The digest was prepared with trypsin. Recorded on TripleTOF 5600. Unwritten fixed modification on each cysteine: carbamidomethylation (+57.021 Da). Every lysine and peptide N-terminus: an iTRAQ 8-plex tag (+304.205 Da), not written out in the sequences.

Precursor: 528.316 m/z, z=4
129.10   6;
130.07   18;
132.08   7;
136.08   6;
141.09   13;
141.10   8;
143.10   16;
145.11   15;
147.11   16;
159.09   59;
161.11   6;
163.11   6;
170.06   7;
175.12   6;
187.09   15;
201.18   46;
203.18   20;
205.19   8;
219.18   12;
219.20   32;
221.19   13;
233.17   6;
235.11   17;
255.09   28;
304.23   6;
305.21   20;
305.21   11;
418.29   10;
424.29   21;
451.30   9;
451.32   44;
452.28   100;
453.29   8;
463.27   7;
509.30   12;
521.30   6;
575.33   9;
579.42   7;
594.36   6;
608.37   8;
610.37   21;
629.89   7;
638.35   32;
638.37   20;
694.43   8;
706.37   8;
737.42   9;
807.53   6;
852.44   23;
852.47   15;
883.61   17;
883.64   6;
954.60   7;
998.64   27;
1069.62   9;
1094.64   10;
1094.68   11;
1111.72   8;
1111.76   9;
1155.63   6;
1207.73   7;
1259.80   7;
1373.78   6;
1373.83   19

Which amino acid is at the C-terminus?
Lysine (K)

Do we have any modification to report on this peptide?
None to report.

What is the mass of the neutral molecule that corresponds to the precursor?
2109.235 Da, where the mass equals 4 times (m/z − 1.00728).

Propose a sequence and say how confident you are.
FWVDFIDKK
ID confidence: 0.99

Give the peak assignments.
159.09  imm W
305.21  tag ion
424.29  a1
451.32  y1
452.28  b1
610.37  a2
638.35  b2
737.42  b3
852.47  b4
883.61  y2
998.64  y3
1111.72  y4
1373.83  y6

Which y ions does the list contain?
y1, y2, y3, y4 and y6.